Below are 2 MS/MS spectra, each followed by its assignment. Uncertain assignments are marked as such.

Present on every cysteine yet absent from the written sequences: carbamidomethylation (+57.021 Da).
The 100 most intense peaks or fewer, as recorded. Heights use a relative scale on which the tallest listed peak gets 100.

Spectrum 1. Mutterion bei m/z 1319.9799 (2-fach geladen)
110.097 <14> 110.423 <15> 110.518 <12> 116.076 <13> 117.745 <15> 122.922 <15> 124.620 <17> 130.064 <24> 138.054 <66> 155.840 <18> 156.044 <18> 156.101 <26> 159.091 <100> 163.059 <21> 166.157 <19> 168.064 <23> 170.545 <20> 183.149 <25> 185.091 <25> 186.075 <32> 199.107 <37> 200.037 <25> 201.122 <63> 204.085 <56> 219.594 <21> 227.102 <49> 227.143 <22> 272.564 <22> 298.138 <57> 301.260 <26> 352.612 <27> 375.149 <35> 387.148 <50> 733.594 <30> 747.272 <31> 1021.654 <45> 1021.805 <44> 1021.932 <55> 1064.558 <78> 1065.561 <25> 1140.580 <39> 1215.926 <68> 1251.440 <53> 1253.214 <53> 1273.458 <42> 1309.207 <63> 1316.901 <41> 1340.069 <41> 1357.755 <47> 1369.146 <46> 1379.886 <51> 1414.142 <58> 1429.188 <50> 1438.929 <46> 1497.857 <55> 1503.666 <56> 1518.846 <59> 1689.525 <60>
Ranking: no confident match

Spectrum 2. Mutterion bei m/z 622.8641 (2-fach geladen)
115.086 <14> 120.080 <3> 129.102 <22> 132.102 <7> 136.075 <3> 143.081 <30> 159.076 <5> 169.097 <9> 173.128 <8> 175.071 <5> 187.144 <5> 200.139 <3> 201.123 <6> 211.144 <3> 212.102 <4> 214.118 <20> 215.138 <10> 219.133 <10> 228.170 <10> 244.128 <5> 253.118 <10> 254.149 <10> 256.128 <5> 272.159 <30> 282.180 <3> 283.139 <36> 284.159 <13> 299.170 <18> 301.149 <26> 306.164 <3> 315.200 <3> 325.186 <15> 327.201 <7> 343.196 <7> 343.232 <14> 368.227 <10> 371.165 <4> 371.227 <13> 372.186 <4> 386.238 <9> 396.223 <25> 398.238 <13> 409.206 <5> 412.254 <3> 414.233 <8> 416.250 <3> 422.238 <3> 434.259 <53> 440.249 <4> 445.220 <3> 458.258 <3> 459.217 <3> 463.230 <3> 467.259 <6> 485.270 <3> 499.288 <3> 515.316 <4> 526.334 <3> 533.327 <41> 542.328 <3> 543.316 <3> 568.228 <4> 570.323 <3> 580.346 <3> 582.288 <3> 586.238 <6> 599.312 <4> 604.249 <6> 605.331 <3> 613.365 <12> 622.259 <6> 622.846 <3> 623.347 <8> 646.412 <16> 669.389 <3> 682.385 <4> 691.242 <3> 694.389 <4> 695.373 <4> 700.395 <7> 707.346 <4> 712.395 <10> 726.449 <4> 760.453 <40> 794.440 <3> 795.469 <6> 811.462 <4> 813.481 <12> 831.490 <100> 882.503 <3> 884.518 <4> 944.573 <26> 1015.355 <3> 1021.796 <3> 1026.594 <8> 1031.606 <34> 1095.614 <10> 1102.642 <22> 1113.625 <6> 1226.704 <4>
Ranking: not identified

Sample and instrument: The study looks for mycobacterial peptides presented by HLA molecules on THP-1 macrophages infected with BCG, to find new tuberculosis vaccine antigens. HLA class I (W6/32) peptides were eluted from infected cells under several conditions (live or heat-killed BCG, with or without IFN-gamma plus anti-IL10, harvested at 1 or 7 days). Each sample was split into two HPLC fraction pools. Experimental condition: organism: Homo sapiens infected with Mycobacterium bovis BCG; strain: THP-1; material: macrophage-like cells (PMA-differentiated); treatment: infection with BCG-GFP; extract: HLA class I-bound peptides (W6/32 immunoprecipitation); fraction: pooled odd HPLC fractions. Prep note: protease digestion skipped. Mass spectrometer: Orbitrap Fusion Lumos.